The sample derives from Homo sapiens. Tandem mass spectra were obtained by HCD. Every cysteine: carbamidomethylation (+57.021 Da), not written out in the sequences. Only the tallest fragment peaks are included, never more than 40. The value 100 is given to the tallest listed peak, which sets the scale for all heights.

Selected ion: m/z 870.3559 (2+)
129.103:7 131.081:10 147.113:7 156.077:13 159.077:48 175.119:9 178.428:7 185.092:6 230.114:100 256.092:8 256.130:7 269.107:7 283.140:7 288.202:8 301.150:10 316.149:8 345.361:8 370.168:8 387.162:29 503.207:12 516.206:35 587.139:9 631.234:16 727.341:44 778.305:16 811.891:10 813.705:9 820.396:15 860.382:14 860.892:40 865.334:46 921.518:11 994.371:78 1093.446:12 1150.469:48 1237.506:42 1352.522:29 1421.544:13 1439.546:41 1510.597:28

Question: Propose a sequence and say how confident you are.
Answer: SAAASDSGVESFDEGSSH
Match probability: 99%

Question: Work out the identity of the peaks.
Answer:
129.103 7 n/a
131.081 10 a2
147.113 7 n/a
156.077 13 y1
159.077 48 b2
175.119 9 n/a
178.428 7 n/a
185.092 6 n/a
230.114 100 b3
256.092 8 n/a
256.130 7 n/a
269.107 7 n/a
283.140 7 b4-H2O
288.202 8 n/a
301.150 10 b4
316.149 8 internal VES
345.361 8 n/a
370.168 8 b5-H2O
387.162 29 y4
503.207 12 b6
516.206 35 y5
587.139 9 n/a
631.234 16 y6
727.341 44 n/a
778.305 16 y7
811.891 10 n/a
813.705 9 n/a
820.396 15 n/a
860.382 14 n/a
860.892 40 n/a
865.334 46 y8
921.518 11 n/a
994.371 78 y9
1093.446 12 y10
1150.469 48 y11
1237.506 42 y12
1352.522 29 y13
1421.544 13 y14-H2O
1439.546 41 y14
1510.597 28 y15

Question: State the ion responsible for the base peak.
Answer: The identity of the m/z 230.114 peak is b3: the first 3 residues (SAA), charge 1+.

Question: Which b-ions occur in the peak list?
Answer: b2, b3, b4 and b6.